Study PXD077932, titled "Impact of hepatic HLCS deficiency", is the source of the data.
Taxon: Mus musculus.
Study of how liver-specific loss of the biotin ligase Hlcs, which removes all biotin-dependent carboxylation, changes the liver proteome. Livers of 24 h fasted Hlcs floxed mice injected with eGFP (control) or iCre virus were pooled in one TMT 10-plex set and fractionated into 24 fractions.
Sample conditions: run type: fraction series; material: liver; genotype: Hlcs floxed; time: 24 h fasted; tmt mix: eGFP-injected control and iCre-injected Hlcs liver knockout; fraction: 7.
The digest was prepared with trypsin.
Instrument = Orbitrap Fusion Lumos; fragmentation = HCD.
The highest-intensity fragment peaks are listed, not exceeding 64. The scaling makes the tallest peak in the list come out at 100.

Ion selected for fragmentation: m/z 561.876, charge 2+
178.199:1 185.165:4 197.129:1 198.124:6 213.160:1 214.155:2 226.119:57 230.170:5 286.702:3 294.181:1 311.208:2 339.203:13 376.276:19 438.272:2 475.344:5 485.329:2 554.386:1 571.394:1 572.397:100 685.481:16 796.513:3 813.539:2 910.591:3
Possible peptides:
1. VLPQIPVK(+229.16) 99%
PTMs: a TMT 6/10/11-plex tag on K8
Monoisotopic mass: 1121.7375 Da
Intensity explained: 95%
Bond coverage: 6 of 7
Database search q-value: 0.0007
Organism: Mus musculus
Fragment ions: y1 at 376.276, y2 at 475.344, y3 at 572.397, y4 at 685.481, y5 at 813.539, y6 at 910.591, b2 at 213.160, b4 at 438.272, y3-H2O at 554.386, y5-NH3 at 796.513, a2 at 185.165, int PV at 197.129, int PQ-CO at 198.124, int PQ at 226.119, int LPQ at 339.203, cleaved tag at 230.170